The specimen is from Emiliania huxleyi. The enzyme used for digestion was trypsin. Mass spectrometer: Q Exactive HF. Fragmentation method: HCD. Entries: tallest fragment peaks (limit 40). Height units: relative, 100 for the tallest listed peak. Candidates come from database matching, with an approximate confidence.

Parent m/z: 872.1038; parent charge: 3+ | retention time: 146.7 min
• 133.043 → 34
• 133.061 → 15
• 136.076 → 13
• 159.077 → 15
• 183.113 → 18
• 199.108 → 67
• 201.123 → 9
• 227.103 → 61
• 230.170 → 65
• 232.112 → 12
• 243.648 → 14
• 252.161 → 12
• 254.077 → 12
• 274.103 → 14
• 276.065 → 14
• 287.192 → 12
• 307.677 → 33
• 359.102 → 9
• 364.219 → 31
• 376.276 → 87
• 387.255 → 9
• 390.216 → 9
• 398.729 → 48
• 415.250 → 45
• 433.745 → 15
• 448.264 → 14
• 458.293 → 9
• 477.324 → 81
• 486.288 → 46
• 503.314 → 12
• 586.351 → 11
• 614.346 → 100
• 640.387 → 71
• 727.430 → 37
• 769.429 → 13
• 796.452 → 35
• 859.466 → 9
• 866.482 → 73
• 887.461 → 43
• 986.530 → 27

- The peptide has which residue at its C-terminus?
  K, lysine.

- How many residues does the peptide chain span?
  The peptide has 19 residues.

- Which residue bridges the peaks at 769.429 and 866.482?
  Here the gap is 97.053, a match for proline (P) with its residue mass of 97.053.

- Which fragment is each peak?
  y1 = 376.276; y2 = 477.324; y3 = 640.387; y4 = 769.429; y5 = 866.482; y5^2 = 433.745; b1 = 287.192; b2 = 415.250; b3 = 486.288; b4 = 614.346; b5 = 727.430; b6 = 887.461; b7 = 986.530; a2 = 387.255; a3 = 458.293; a4 = 586.351; a6 = 859.466; internal SA = 159.077; internal LS-H2O = 183.113; internal EP-CO = 199.108; internal LS = 201.123; internal EP = 227.103; internal SAD = 274.103; internal DC[Carbamidomethyl] = 276.065; Imm-C(cam) = 133.043; Imm-Y = 136.076; tag ion = 230.170

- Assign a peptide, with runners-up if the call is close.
  1. [TMT6plex]-GQAQLC[Carbamidomethyl]VLSADC[Carbamidomethyl]SEPEYTK[TMT6plex] | confident

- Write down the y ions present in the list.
  y1, y2, y3, y4 and y5.

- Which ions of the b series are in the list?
  b1, b2, b3, b4, b5, b6 and b7.